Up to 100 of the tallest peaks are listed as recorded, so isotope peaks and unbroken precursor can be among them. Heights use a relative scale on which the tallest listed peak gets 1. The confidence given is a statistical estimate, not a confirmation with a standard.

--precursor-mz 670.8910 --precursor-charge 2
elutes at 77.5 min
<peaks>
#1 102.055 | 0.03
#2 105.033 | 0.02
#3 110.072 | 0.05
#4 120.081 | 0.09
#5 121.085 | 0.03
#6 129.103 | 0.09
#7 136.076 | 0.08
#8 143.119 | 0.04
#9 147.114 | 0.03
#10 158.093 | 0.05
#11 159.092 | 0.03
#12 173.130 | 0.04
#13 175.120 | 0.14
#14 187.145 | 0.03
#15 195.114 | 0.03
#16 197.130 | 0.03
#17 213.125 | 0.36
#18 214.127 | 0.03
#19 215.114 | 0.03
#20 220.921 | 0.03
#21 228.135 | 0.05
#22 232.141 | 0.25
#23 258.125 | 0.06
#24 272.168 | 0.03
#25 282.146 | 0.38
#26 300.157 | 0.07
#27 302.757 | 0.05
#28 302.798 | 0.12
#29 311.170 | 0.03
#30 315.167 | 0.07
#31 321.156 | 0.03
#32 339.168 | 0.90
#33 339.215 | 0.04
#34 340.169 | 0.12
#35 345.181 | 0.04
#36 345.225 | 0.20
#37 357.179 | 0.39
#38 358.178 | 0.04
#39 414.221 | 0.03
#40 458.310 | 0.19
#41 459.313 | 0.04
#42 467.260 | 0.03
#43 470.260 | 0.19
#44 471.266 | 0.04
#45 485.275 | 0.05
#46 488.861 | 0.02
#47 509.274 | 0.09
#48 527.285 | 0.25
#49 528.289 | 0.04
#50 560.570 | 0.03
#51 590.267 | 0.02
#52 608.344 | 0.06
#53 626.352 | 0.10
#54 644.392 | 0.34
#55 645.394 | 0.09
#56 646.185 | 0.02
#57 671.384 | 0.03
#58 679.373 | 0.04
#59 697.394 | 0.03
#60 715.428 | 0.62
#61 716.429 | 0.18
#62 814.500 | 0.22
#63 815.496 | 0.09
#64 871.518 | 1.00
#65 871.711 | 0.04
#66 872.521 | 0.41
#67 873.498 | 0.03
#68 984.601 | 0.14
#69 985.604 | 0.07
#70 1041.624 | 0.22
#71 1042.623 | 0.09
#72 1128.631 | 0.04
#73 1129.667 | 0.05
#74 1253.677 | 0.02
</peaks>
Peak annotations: 175.120 y1 +R, 232.141 y2 +G, 345.225 y3 +I, 458.310 y4 +I, 644.392 y5 +W, 715.428 y6 +A, 814.500 y7 +V, 871.518 y8 +G, 984.601 y9 +L, 1041.624 y10 +G, 213.125 b2 +(+27.99)-IA, 300.157 b3 +S, 357.179 b4 +G, 470.260 b5 +L, 527.285 b6 +G, 626.352 b7 +V, 697.394 b8 +A, 158.093 y1-NH3, 215.114 y2-NH3, 195.114 b2-H2O, 282.146 b3-H2O, 339.168 b4-H2O, 509.274 b6-H2O, 608.344 b7-H2O, 679.373 b8-H2O, 228.135 int(GLG), 258.125 int(AW), 315.167 int(SGLG), 159.092 imm(W), 214.127 b2 isotope, 340.169 b4-H2O isotope, 358.178 b4 isotope, 459.313 y4 isotope, 471.266 b5 isotope, 528.289 b6 isotope, 645.394 y5 isotope, 716.429 y6 isotope, 815.496 y7 isotope, 872.521 y8 isotope, 985.604 y9 isotope, 1042.623 y10 isotope
Putative IDs:
  (+27.99)-IASGLGVAWIIGR - 90%
Mods: formylation on the N-terminus
Formula: C62H101N17O16
Monoisotopic mass: 1339.7612 Da
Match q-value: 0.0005
Stretches of unproven order: I1-A2

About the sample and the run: The study covers Mus musculus and Rattus norvegicus. For digestion, trypsin was used. Acquired with HCD fragmentation.